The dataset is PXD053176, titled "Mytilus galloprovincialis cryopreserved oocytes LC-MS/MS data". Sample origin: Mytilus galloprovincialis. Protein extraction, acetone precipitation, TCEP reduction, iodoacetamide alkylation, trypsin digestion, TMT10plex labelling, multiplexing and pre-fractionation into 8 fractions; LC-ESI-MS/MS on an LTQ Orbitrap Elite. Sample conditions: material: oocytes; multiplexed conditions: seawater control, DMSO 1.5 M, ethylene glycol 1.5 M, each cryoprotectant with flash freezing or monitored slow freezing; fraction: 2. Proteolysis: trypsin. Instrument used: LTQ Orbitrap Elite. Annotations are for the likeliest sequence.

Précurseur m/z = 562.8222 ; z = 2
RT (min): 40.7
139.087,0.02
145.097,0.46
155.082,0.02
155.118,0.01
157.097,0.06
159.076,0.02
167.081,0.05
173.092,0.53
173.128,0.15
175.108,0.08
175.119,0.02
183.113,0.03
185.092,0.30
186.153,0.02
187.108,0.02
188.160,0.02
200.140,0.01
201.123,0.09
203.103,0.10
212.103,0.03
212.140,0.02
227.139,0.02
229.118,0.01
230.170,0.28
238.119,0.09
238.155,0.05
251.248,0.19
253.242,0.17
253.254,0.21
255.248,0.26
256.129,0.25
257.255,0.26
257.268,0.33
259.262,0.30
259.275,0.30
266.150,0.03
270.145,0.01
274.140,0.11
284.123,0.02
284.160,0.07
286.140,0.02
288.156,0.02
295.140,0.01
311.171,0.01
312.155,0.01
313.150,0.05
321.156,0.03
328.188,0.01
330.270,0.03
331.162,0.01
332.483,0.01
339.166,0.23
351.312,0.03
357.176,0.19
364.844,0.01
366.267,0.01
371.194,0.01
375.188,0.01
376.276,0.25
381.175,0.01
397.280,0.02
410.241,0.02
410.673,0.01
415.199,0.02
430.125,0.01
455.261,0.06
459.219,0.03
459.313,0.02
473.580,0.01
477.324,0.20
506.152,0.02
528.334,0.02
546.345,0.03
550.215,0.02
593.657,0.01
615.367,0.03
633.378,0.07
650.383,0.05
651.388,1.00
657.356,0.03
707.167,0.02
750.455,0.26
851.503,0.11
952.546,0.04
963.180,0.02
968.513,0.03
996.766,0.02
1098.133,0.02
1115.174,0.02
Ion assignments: a_2 = 145.097, b_2-H2O = 155.082, b_2 = 173.092, internal-TV-CO = 173.128, internal-TT-CO = 175.108, internal-TV-H2O = 183.113, internal-TT-H2O = 185.092, internal-VS = 187.108, internal-TV = 201.123, internal-TT = 203.103, cleaved tag = 230.170, b_3-H2O = 256.129, internal-TVS-H2O = 270.145, b_3 = 274.140, internal-TVS = 288.156, b_4-H2O = 357.176, b_4 = 375.188, y_1 = 376.276, y_2-H2O = 459.313, y_2 = 477.324, y_3-H2O = 546.345, y_4-H2O = 633.378, y_4 = 651.388, y_5 = 750.455, y_6 = 851.503, y_7 = 952.546
ID: TATTVSSTK(tmt)
Reliability: very high
Mods: a TMT 6/10/11-plex tag on K9
Monoisotopic mass: 1123.6288 Da
Error: +1.0 ppm
Cleavages seen: 6 of 8
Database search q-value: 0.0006
Observed mass: 1123.630 Da